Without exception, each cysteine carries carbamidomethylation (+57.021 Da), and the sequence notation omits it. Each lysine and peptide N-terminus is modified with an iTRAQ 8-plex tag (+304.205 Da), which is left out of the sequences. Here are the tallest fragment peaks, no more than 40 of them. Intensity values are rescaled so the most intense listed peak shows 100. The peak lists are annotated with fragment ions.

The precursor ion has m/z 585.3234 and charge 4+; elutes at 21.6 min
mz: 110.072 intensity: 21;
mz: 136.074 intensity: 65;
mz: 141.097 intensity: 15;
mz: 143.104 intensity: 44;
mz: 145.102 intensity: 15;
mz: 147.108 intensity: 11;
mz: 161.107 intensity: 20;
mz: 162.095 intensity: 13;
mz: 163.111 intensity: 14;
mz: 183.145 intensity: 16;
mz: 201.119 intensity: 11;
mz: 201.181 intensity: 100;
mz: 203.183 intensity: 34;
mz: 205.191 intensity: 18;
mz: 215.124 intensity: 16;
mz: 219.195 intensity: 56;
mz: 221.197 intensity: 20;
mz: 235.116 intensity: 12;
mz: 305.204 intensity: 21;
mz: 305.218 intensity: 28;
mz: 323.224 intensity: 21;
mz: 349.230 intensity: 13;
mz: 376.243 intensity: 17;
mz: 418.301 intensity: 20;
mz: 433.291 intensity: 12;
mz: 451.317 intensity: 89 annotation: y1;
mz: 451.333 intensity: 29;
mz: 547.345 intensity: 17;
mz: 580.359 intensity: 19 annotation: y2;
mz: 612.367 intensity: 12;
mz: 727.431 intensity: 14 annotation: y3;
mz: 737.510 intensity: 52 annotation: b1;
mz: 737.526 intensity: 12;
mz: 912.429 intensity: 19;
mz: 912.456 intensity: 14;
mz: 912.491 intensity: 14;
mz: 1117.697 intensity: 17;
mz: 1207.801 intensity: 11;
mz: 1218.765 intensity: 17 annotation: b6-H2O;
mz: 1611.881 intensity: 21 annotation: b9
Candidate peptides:
  KPLTSTMEDFEK, probability 90%
Mods: only the fixed ones; Formula: C83[13C]21H172N23[15N]3O31S; Monoisotopic mass: 2337.3018 Da; Mass error: -15.9 ppm; Cleavages seen: 4 of 11; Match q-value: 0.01; Stretches of unproven order: P2-D9

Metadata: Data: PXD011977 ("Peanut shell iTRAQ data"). Species: Arachis hypogaea. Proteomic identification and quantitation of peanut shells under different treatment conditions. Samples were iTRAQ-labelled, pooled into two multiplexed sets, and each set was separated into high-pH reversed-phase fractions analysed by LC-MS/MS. Experimental condition: run type: fraction series; material: shell; extract: high-pH reversed-phase peptide fraction; itraq channels: mixed treatment conditions. The peptides result from digestion with trypsin. The instrument in this experiment was TripleTOF 5600.